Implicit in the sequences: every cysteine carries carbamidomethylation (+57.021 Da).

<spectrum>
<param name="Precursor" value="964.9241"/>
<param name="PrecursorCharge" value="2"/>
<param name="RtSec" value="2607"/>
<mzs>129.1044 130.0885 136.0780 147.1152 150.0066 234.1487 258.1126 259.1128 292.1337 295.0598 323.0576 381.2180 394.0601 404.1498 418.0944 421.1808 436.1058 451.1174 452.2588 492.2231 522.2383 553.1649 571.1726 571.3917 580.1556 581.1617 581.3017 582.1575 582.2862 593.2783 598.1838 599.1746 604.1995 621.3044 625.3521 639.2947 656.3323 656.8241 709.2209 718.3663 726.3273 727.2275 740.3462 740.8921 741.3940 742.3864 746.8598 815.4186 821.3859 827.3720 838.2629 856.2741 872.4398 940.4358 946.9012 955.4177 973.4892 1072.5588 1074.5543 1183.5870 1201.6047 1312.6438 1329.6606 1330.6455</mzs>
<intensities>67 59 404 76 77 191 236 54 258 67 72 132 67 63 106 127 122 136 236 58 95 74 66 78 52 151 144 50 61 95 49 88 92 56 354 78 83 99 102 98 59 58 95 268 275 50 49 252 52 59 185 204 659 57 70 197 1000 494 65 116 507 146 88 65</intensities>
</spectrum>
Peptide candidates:
  QFCYQEVTGPHEAFSK with an M+1 precursor - 50%
  Q[+0.9840]FCYQEVTGPHEAFSK - 35%
From protein: Zinc finger and SCAN domain-containing protein 32 (ZSCAN32, Q9NX65)
Protein's organism: Homo sapiens
Neutral mass: 1927.834 Da (M+1 peak)
Annotated peaks (first sequence):
- y1-H2O, 129.1044
- y1-NH3, 130.0885
- immonium Y, 136.0780
- y1, 147.1152
- y2, 234.1487
- internal QE, 258.1126
- b2-NH3, 259.1128
- internal YQ, 292.1337
- y3, 381.2180
- internal YQE, 421.1808
- y4, 452.2588
- y5, 581.3017
- y12-H2O 2+, 656.3323
- y12-NH3 2+, 656.8241
- y6, 718.3663
- y7, 815.4186
- y8, 872.4398
- b7, 955.4177
- y9, 973.4892
- y10, 1072.5588
- y11-H2O, 1183.5870
- y11, 1201.6047
- y12-NH3, 1312.6438
- y12, 1329.6606

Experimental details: The biological source of the sample is Homo sapiens. Cleavage enzyme: trypsin. Fragmentation technique: HCD.